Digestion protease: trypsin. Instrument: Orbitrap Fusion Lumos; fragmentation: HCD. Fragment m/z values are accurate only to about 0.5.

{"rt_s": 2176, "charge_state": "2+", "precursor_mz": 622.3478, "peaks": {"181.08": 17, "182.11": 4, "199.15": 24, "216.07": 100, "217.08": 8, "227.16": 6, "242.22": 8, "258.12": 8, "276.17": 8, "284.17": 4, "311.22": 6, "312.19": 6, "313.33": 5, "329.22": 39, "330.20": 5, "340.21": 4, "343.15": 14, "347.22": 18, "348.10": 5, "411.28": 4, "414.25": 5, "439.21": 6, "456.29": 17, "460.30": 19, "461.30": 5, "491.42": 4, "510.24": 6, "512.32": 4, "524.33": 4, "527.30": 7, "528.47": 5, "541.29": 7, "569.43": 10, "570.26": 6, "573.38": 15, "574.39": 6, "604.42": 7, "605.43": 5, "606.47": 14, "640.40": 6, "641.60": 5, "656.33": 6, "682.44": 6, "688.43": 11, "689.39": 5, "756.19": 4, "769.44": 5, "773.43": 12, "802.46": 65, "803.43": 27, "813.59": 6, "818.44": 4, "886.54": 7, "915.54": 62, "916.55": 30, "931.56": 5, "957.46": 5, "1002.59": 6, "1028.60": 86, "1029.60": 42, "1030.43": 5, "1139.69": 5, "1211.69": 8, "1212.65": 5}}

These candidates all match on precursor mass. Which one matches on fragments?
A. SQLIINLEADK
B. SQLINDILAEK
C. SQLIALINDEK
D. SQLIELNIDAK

The answer is SQLINDILAEK, option B. Match counts for b and y ions: 6 for A, 10 for B, 6 for C and 5 for D.

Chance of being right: 99%
Explained peaks:
y2	276.17
y3	347.22
y4	460.30
y5	573.38
y6	688.43
y7	802.46
y8	915.54
y9	1028.60
b2	216.07
b3	329.22
y2-H2O	258.12
y10-NH3	1139.69
b2-NH3	199.15
b3-H2O	311.22
b3-NH3	312.19
a4	414.25
y4+i	461.30
y5+i	574.39
y6+i	689.39
y7+i	803.43
y8+i	916.55
y9+i	1029.60